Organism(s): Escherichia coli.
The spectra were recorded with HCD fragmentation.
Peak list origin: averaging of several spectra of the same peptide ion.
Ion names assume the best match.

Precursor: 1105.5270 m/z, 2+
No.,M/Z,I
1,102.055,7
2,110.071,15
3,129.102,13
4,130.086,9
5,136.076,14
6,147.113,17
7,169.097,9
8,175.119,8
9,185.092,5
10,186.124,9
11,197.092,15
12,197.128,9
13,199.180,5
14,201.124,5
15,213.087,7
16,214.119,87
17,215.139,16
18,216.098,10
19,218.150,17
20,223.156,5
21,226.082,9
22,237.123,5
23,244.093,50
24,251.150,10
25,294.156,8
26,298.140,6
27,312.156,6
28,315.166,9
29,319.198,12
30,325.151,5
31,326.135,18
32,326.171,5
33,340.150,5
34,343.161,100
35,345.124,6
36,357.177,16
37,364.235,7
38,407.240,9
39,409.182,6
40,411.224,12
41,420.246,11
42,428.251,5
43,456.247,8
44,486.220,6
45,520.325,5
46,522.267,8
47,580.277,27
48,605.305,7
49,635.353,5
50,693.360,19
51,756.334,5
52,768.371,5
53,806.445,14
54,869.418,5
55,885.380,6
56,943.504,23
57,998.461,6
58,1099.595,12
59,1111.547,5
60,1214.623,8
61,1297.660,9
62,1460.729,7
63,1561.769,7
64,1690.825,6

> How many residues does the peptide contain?
Peptide length = 19 residues.

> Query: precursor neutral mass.
A neutral mass of 2209.039 Da follows from (m/z − 1.00728) × 2.

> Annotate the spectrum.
[(147.113, "y1 +K"), (218.150, "y2 +A"), (319.198, "y3 +T"), (420.246, "y4 +T"), (580.277, "y5 +C[+57.0215]"), (693.360, "y6 +I"), (806.445, "y7 +L"), (943.504, "y8 +H"), (1099.595, "y10 +GV"), (1214.623, "y11 +D"), (214.119, "b2 +VN"), (343.161, "b3 +E"), (456.247, "b4 +I"), (129.102, "y1-H2O"), (130.086, "y1-NH3"), (201.124, "y2-NH3"), (1297.660, "y12-CH4SO"), (1460.729, "y13-CH4SO"), (1561.769, "y14-CH4SO"), (1690.825, "y15-CH4SO"), (197.092, "b2-NH3"), (325.151, "b3-H2O"), (326.135, "b3-NH3"), (186.124, "a2"), (315.166, "a3"), (428.251, "a4"), (216.098, "int NE-CO"), (223.156, "int HL-CO"), (226.082, "int NE-H2O"), (244.093, "int NE"), (251.150, "int HL"), (294.156, "int GVH"), (357.177, "int NEI"), (364.235, "int HLI"), (407.240, "int GVHL"), (409.182, "int DGVH"), (486.220, "int NEIE"), (102.055, "immonium E"), (110.071, "immonium H"), (136.076, "immonium Y")]

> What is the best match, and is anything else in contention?
VNEIETYM[+15.9949]DGVHLIC[+57.0215]TTAK [99%]

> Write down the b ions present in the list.
b2, b3 and b4.

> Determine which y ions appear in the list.
y1, y2, y3, y4, y5, y6, y7, y8, y10 and y11.

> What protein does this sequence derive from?
PTS system galactitol-specific EIIB component (gatB, P37188), residues 41 to 59.

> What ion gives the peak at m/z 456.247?
The ion b4 gives the peak at m/z 456.247; it corresponds to the first 4 residues (VNEI), charge 1+.